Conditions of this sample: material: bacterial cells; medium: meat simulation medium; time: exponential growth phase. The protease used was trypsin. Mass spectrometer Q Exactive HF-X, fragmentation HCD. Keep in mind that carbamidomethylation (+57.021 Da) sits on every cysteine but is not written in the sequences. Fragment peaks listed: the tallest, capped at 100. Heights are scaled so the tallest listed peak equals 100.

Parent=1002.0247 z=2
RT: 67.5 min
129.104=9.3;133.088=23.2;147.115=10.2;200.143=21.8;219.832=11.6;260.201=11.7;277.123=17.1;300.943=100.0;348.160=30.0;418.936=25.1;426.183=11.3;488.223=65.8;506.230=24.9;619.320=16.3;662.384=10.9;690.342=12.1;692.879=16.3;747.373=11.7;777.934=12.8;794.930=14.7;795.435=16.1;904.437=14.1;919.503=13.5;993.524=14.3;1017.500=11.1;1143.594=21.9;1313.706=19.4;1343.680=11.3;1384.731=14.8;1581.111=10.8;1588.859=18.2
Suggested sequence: (+27.99)-TFATGIAGISHAADSLMAIK
How sure: strong
Elemental formula: C88H143N23O28S; Precursor mass error: +7.7 ppm; Share of listed intensity explained: 54%; Bonds covered: 12 of 19; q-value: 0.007
Fragment annotation: 129.104: y1-H2O, 147.115: y1, 260.201: y2, 277.123: b2, 348.160: b3, 488.223: b5-H2O, 506.230: b5, 619.320: b6, 662.384: y6, 690.342: b7, 692.879: y14(2+), 747.373: b8, 777.934: y16(2+), 919.503: y9, 993.524: precursor-NH3(2+), 1143.594: y11, 1313.706: y13, 1384.731: y14